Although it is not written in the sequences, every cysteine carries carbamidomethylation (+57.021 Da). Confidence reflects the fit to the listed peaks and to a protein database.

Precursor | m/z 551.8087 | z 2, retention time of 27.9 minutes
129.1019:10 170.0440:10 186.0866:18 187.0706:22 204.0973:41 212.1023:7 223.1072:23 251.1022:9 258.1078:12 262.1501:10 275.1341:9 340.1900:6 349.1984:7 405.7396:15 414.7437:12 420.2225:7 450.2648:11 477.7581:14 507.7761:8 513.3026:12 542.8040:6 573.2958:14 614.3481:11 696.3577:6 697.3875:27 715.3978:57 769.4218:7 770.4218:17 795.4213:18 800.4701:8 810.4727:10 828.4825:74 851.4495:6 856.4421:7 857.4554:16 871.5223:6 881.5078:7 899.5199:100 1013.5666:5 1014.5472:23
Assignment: KLGDVTTLANA
ID confidence: 99%
Mods: none | Elemental formula: C47H83N13O17 | Calculated monoisotopic mass: 1101.6030 Da | Error: -0.1 ppm | Matched intensity: 67% | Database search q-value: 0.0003 | Protein match: Acetate--CoA ligase (acsA2, A0A0D8FRT3) | Residues: 630-640 | Species: Ferrimicrobium acidiphilum | Precursor neutral mass: 1101.603 Da | Termini: one end was not made by the enzyme | Residues the ladder does not order: K1-V5
Ion assignments:
129.1019 10 n/a
170.0440 10 n/a
186.0866 18 y2-H2O
187.0706 22 y2-NH3
204.0973 41 y2
212.1023 7 n/a
223.1072 23 n/a
251.1022 9 n/a
258.1078 12 y3-NH3
262.1501 10 n/a
275.1341 9 y3
340.1900 6 n/a
349.1984 7 b7-H2O++
405.7396 15 b8-H2O++
414.7437 12 b8++
420.2225 7 n/a
450.2648 11 b9++
477.7581 14 n/a
507.7761 8 n/a
513.3026 12 b5
542.8040 6 precursor-H2O++
573.2958 14 n/a
614.3481 11 b6
696.3577 6 n/a
697.3875 27 b7-H2O
715.3978 57 b7
769.4218 7 n/a
770.4218 17 n/a
795.4213 18 n/a
800.4701 8 n/a
810.4727 10 b8-H2O
828.4825 74 b8
851.4495 6 n/a
856.4421 7 n/a
857.4554 16 n/a
871.5223 6 a9
881.5078 7 b9-H2O
899.5199 100 b9
1013.5666 5 b10
1014.5472 23 n/a

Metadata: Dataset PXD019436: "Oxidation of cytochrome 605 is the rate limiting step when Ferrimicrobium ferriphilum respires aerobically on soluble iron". The biological material was derived from Ferrimicrobium acidiphilum DSM 19497. Conditions of this sample: strain: DSM 19497; material: cells. Digest: trypsin. The spectra come from Orbitrap Fusion, and fragmentation was by HCD.